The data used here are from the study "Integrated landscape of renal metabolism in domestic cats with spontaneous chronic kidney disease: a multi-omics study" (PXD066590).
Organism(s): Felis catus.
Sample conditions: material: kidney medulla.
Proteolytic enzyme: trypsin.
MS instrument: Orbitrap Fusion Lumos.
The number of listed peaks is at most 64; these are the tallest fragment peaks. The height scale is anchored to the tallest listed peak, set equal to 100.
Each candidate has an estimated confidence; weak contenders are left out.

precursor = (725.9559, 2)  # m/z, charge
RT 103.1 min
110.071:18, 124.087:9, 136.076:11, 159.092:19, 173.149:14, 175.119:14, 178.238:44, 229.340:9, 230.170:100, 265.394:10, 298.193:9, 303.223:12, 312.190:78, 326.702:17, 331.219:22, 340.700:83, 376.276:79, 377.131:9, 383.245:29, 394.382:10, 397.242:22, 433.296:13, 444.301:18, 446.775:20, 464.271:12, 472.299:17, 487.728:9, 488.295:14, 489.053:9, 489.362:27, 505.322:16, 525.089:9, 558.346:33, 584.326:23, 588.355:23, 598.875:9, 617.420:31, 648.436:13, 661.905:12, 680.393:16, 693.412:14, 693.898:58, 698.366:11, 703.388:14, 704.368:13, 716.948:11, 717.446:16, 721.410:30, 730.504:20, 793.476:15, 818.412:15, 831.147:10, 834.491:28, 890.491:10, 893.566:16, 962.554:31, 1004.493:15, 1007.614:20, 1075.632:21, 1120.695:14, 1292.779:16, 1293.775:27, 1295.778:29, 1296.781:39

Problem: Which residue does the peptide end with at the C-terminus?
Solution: The residue is lysine (K).

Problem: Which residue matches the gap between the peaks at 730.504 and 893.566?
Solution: The two peaks differ by 163.062; this matches tyrosine (Y), residue mass 163.063.

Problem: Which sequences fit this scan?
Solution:
  [TMT6plex]-TINYIQLK[TMT6plex] | 99%

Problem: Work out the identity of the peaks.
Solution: intact tag 230.170 | y1+ 376.276 | b3+ 558.346 | y3+ 617.420 | b6+ 962.554 | b4+ 721.410 | b5+ 834.491 | y2+ 489.362 | b1+ 331.219 | b7+ 1075.632 | y6+ 1007.614 | y4+ 730.504 | b2+ 444.301 | prec-NH3++ 717.446 | y5+ 893.566 | a4+ 693.412 | y7+ 1120.695 | a1+ 303.223 | prec-H2O++ 716.948 | imm. Y 136.076

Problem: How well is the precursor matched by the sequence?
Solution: We calculate m/z 725.9553, so the error is +0.8 ppm.

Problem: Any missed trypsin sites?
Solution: Zero missed sites.

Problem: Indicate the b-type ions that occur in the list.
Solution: b1, b2, b3, b4, b5, b6 and b7.